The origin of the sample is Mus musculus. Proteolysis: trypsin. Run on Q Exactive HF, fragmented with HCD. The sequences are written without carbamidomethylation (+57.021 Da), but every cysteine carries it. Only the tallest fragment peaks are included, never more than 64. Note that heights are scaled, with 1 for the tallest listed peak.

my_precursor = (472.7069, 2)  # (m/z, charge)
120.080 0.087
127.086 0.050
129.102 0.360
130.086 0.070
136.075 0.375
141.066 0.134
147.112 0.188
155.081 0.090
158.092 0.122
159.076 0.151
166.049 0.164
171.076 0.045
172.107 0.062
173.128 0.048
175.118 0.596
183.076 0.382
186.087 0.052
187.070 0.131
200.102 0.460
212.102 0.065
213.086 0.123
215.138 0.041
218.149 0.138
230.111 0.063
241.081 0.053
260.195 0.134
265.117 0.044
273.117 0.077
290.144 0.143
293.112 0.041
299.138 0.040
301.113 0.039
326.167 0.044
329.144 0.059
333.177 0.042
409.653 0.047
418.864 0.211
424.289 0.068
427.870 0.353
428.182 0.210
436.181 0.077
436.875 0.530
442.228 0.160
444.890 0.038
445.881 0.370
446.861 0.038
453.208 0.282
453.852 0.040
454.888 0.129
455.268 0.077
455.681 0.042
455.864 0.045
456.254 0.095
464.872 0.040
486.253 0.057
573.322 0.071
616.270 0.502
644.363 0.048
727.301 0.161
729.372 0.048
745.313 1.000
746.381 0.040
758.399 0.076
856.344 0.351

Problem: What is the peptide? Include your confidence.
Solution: AQEYYDR, probability 0.99

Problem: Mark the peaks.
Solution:
175.118	y1
290.144	y2
453.208	y3
616.270	y4
745.313	y5
200.102	b2
329.144	b3
158.092	y1-NH3
273.117	y2-NH3
436.181	y3-NH3
727.301	y5-H2O
856.344	y6-NH3
428.182	y6-H2O^2+
183.076	b2-NH3
172.107	a2
265.117	internal EY-CO
293.112	internal EY
136.075	Imm-Y

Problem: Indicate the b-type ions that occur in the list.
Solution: b2 and b3.

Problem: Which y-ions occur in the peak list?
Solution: y1, y2, y3, y4 and y5.

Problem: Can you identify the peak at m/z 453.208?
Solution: The peak at m/z 453.208 is the ion y3, which here means the last 3 residues (YDR), charge 1+.

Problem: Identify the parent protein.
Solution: Glycogen phosphorylase, muscle form (Pygm, Q9WUB3), residues 729 to 735; it is shared, with other genes numbering 1.